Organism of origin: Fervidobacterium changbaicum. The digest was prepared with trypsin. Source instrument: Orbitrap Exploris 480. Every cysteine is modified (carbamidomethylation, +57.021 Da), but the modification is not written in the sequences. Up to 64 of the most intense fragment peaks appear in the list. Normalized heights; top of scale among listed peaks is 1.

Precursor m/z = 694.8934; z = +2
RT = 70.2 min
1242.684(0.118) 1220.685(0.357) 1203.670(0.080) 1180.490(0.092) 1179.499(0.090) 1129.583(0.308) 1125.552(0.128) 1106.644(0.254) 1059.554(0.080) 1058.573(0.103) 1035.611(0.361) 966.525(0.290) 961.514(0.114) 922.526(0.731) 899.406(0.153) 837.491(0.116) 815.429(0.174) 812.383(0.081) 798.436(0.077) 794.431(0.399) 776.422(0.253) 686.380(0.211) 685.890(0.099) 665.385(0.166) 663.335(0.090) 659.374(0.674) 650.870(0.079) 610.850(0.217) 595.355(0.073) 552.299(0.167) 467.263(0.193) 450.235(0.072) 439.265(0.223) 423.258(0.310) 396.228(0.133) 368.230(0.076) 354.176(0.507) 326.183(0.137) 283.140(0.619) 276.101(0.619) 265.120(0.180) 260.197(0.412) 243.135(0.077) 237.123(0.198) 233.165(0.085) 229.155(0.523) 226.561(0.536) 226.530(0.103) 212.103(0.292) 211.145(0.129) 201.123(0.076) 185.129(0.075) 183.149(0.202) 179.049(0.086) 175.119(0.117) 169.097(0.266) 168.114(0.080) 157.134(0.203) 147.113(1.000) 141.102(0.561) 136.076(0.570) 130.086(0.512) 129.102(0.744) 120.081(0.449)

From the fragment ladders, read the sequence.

The neutral mass is 1387.772 Da for the 2+ precursor at m/z 694.8934.

Reading the y ions from the C-terminus, with water plus a proton (19.018) as the start:
y1 147.113: +128.095 = K
y2 260.197: +113.084 = L/I
y3 423.258: +163.061 = Y
y4 552.299: +129.041 = E
y5 665.385: +113.086 = L/I
y6 794.431: +129.046 = E
y7 922.526: +128.095 = K
y8 1035.611: +113.085 = L/I
y9 1106.644: +71.033 = A
y10 1220.685: +114.041 = N
Between the last y ion and the whole peptide (MH+): 168.09 = a gap that may be A + P (this step gives no order)

From a start of one proton (1.007), the b ions read from the N-terminal end:
b2 169.097: +168.090 = a gap that may be A + P (this step gives no order)
b3 283.140: +114.043 = N
b4 354.176: +71.036 = A
b5 467.263: +113.087 = L/I
b6 595.355: +128.092 = K
b8 837.491: +242.136 = a gap that may be E + L/I, or K + N (this step gives no order)
b9 966.525: +129.034 = E
b10 1129.583: +163.058 = Y
b11 1242.684: +113.101 = L/I
Remaining mass between the last b ion and MH+ - H2O: 128.08 = K

Combined: [gap 168.090]NALKELEYLK. These steps give only the mass of each gap. L is written for L/I.

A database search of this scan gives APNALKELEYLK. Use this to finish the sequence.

- AP: calculated 168.090, observed 168.090
Peptide mass: 1387.771 Da (calculated).

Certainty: near certain, 99%
Fragment ions: y1 147.11, y1-H2O 129.10, y7 922.53, y11^2+ 659.37, b3 283.14, imm Y 136.08, a2 141.10, y1-NH3 130.09, b4 354.18, y2 260.20, y6 794.43, y8 1035.61, y10 1220.69, y3 423.26, b10 1129.58, PN internal 212.10, b9 966.53, b2 169.10, y9 1106.64, y6-H2O 776.42, a5 439.27, y10^2+ 610.85, prec-NH3^2+ 686.38, AL-CO internal 157.13, b5 467.26, y4 552.30, y5 665.39, a4 326.18, b11 1242.68, b8 837.49, prec-H2O^2+ 685.89, y10-NH3 1203.67, y11-NH3^2+ 650.87, EL internal 243.14, AL internal 185.13, b6 595.36, b5-NH3 450.24